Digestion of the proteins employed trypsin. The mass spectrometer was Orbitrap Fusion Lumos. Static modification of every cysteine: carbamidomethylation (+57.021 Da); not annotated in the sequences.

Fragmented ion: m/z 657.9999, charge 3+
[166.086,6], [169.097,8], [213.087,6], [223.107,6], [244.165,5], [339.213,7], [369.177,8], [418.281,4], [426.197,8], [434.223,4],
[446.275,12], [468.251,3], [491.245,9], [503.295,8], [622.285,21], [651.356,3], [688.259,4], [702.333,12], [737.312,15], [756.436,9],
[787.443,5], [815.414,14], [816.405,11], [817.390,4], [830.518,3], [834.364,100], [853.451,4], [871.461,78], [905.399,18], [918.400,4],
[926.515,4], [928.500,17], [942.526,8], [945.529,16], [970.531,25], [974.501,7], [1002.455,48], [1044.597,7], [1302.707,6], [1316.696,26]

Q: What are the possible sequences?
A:
- KGFIGPGVDVPAPDMGTGEK | 99%

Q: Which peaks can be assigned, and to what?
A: y4 at 434.223, y5 at 491.245, y6 at 622.285, y7 at 737.312, y8 at 834.364, y9 at 905.399, y10 at 1002.455, b4 at 446.275, b5 at 503.295, b8 at 756.436, b9 at 871.461, b10 at 970.531, b2-17 at 169.097, b9-18 at 853.451, a4 at 418.281, int PD at 213.087, int PGVD at 369.177